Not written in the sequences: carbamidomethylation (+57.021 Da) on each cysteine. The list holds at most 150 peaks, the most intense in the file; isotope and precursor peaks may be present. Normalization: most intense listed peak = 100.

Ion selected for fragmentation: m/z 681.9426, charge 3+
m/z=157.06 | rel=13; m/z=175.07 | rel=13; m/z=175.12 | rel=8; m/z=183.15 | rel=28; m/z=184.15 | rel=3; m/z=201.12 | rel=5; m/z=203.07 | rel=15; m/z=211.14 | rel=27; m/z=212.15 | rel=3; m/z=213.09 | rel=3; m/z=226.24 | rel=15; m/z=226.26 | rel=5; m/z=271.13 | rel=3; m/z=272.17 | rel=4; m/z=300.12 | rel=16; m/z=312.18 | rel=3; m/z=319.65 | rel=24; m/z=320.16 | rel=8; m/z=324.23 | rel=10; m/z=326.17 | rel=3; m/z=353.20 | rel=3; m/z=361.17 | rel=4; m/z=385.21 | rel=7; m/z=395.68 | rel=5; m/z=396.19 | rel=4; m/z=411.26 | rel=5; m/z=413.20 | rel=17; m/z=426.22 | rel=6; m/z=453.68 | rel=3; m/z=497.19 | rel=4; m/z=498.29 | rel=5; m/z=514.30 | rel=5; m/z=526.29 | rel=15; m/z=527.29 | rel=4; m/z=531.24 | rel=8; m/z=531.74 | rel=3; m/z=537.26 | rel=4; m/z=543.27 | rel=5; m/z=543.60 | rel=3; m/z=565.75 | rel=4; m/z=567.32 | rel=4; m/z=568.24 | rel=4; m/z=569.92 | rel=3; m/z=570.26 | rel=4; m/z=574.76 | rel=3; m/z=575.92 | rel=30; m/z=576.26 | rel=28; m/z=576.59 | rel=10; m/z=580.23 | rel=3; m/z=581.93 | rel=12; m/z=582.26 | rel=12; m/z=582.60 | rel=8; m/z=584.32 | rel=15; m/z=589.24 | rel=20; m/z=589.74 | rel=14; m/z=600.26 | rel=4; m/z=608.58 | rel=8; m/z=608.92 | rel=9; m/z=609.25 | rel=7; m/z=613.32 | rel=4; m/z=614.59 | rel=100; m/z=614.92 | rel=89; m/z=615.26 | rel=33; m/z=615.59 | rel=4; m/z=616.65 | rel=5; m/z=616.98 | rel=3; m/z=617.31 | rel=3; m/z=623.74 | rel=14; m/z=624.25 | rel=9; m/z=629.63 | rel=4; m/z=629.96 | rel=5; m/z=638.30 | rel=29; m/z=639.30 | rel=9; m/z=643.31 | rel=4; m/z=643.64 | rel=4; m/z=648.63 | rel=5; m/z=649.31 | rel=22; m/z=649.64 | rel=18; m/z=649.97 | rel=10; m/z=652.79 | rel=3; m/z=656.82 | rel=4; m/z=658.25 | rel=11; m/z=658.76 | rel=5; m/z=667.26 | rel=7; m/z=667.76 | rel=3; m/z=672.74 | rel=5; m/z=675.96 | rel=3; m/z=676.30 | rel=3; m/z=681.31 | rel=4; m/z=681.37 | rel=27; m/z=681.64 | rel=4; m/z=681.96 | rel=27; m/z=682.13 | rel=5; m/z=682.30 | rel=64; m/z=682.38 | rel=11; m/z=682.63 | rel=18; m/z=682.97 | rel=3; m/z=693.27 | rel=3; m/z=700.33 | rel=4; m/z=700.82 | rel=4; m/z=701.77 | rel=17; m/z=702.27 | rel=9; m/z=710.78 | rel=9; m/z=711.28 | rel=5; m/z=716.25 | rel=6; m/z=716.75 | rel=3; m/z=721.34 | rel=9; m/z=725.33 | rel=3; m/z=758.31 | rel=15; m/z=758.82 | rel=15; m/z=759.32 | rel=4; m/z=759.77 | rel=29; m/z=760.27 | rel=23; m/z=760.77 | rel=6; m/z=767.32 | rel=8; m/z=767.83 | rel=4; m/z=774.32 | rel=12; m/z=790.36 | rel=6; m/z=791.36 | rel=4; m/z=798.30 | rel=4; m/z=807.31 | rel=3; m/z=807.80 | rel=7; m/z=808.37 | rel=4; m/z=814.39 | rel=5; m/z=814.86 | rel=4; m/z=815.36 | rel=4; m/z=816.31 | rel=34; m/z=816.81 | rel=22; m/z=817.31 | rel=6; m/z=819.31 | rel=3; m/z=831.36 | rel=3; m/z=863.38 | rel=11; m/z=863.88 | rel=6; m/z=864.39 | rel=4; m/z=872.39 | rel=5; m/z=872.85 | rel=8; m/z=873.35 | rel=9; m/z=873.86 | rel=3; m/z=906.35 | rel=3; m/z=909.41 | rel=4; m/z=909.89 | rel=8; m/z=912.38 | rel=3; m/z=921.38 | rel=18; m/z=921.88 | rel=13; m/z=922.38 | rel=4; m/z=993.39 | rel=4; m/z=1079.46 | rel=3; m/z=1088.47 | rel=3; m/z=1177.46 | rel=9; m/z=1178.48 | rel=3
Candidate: SDPLLSSS(ph)PSSST(ph)PDNHR
Probability: 98%
Calculated monoisotopic mass: 2042.7984 Da | Error: +3.7 ppm | Matched intensity: 56% | Cleavages seen: 15 of 17
Fragment annotation:
a2: 175.07
y1: 175.12
int PL-CO: 183.15
int PL-CO isotope: 184.15
int LS: 201.12
b2: 203.07
int PL: 211.14
int PL isotope: 212.15
int DP: 213.09
y4++: 271.13
b3: 300.12
y2: 312.18
y5++: 319.65
y5++ isotope: 320.16
int PLL: 324.23
int DPL: 326.17
y6-H3PO4++: 361.17
a4: 385.21
int PLLS: 411.26
b4: 413.20
y3: 426.22
y7++: 453.68
y8++: 497.19
a5: 498.29
b5: 526.29
b5 isotope: 527.29
y10-H2O++: 580.23
y10++: 589.24
y10++ isotope: 589.74
b6: 613.32
y16+++: 614.59
y16+++ isotope: 614.92
y16+++ 2nd isotope: 615.26
y16+++ 3rd isotope: 615.59
y11-H3PO4++: 623.74
y11-H3PO4++ isotope: 624.25
y5: 638.30
y5 isotope: 639.30
y12-H3PO4++: 667.26
y12-H3PO4++ isotope: 667.76
y11++: 672.74
y13-H3PO4++: 710.78
y13-H3PO4++ isotope: 711.28
y12++: 716.25
y12++ isotope: 716.75
y6-H3PO4: 721.34
y13++: 759.77
y13++ isotope: 760.27
y13++ 2nd isotope: 760.77
y14-H3PO4++: 767.32
y14-H3PO4++ isotope: 767.83
y14-H2O++: 807.31
y14-NH3++: 807.80
y7-H3PO4: 808.37
y14++: 816.31
y14++ isotope: 816.81
y14++ 2nd isotope: 817.31
y6: 819.31
y16-H3PO4++: 872.39
y15++: 872.85
y15++ isotope: 873.35
y15++ 2nd isotope: 873.86
y7: 906.35
y16-H2O++: 912.38
y16++: 921.38
y16++ isotope: 921.88
y16++ 2nd isotope: 922.38
y8: 993.39
y10: 1177.46
y10 isotope: 1178.48

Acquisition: Sample organism: Arabidopsis thaliana. Conditions of this sample: strain: Col-0; genotype: wild type; material: shoot; treatment: abscisic acid (ABA); dose: 50 µM; time: 90 min; extract: phosphopeptide enrichment (HAMMOC). The digestion used trypsin. MS2 spectra: HCD, acquired on Q Exactive.